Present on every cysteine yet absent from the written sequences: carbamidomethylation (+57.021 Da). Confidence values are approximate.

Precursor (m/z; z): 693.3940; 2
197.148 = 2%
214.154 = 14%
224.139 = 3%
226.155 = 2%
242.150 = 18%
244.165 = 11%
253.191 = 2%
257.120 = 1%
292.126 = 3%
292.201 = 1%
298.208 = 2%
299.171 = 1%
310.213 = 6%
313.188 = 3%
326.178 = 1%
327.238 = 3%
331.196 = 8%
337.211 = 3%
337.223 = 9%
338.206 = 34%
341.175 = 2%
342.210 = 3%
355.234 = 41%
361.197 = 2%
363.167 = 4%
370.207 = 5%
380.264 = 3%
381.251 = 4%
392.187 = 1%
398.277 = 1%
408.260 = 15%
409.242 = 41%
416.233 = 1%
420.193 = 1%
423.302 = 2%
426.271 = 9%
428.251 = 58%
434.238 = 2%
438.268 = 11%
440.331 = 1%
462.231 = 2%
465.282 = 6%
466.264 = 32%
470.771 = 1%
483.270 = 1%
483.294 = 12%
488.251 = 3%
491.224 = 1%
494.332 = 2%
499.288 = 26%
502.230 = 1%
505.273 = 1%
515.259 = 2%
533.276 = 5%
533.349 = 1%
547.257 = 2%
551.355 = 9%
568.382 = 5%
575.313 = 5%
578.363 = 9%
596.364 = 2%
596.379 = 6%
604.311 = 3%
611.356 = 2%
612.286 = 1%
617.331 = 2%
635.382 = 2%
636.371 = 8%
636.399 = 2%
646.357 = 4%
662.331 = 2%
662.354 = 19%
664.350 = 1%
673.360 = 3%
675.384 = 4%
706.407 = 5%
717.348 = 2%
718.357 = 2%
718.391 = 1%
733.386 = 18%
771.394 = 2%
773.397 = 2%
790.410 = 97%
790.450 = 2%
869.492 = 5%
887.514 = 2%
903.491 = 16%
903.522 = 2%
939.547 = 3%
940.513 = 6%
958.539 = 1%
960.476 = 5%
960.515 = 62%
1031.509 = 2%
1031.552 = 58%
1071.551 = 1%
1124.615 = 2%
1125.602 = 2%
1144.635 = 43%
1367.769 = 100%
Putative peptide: QLLAGIGAYAPSPK (almost certain, 99%)
Modifications: none | Theoretical neutral mass: 1384.7715 Da | Precursor mass error: +1.4 ppm | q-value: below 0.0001 | Source protein: Peptide chain release factor 3 (prfC, A0A0H3C769) | Protein positions: 268-281 | Organism: Caulobacter vibrioides | Precursor neutral mass: 1384.773 Da
Assigned peaks:
244.165: y2+
331.196: y3+
428.251: y4+
499.288: y5+
662.354: y6+
733.386: y7+
790.410: y8+
903.491: y9+
960.515: y10+
1031.552: y11+
1144.635: y12+
242.150: b2+
355.234: b3+
426.271: b4+
483.294: b5+
596.379: b6+
958.539: b10+
226.155: y2-H2O+
313.188: y3-H2O+
224.139: b2-H2O+
337.223: b3-H2O+
338.206: b3-NH3+
408.260: b4-H2O+
409.242: b4-NH3+
465.282: b5-H2O+
466.264: b5-NH3+
578.363: b6-H2O+
635.382: b7-H2O+
636.371: b7-NH3+
869.492: b9-H2O+
940.513: b10-H2O+
1124.615: b12-H2O+
1125.602: b12-NH3+
214.154: a2+
327.238: a3+
398.277: a4+
568.382: a6+
299.171: int AGIG
363.167: int GAYA

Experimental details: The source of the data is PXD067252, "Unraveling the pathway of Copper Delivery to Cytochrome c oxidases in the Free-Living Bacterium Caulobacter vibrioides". The origin of the sample is Caulobacter vibrioides NA1000. Sample details: strain: NA1000; material: whole cells. The protein sample was treated with trypsin for digestion. Data were collected on timsTOF Pro.